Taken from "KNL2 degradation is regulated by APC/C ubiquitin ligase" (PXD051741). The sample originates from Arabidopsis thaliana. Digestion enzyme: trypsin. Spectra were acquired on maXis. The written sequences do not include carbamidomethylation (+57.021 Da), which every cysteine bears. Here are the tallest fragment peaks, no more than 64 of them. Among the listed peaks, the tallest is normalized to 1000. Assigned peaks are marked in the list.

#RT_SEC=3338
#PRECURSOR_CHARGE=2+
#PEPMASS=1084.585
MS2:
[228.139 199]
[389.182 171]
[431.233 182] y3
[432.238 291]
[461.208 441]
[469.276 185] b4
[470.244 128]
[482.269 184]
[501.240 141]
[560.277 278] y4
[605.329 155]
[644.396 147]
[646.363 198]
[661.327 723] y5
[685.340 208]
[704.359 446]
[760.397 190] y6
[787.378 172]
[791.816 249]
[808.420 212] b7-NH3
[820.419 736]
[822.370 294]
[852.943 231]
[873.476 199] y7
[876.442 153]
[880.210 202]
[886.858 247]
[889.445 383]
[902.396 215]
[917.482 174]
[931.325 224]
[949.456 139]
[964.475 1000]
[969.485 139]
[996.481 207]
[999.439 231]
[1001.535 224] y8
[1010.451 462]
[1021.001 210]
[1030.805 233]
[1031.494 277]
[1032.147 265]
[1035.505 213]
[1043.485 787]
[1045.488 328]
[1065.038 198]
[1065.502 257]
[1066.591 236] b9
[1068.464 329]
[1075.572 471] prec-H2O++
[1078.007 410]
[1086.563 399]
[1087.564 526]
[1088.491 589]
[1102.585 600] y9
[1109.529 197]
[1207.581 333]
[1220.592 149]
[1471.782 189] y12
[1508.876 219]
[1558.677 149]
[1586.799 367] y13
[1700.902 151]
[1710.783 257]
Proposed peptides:
1. QLQVIDQQITQLVTEQQR (99%)
Formula: C92H158N28O32; Calculated mass: 2167.1597 Da; Explained intensity: 22%; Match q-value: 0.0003; Neutral mass: 2167.155 Da; Residues whose order the peaks leave open: Q1-V4, Q7-I9, Q16-R18